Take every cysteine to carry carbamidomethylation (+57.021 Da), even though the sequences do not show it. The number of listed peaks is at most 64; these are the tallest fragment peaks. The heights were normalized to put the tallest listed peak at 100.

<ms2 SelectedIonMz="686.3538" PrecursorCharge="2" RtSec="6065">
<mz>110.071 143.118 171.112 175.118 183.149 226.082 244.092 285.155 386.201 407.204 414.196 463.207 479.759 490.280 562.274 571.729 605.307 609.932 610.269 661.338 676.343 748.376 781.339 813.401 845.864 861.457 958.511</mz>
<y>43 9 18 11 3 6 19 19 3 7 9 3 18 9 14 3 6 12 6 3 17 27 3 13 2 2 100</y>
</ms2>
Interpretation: VANEPISVVCAGR
Match confidence: very high, 99%
Runners-up: none
Mods: only the fixed ones | Backbone bonds with an ion: 9 of 12 | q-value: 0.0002 | From protein: tRNA pseudouridine synthase A (truA, A0A140FW51) | Order taken from the database: V1-A2, C10-G12
Peak annotations: {"a2": 143.118, "b2": 171.112, "y1": 175.118, "NE-H2O internal": 226.082, "NE internal": 244.092, "b3": 285.155, "a4": 386.201, "b4": 414.196, "y4": 463.207, "y9 2+": 479.759, "y5": 562.274, "y6": 661.338, "y7": 748.376, "y8": 861.457, "y9": 958.511}

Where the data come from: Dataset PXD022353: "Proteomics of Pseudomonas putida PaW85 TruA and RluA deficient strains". Material from Pseudomonas putida KT2440 was analysed. Experimental condition: strain: PaW85 (KT2440 isogenic); material: whole cells; genotype: wild type; medium: M9 glucose + casamino acids; time: mid-log phase. Proteolysis: trypsin. The measurements were made on LTQ Orbitrap XL.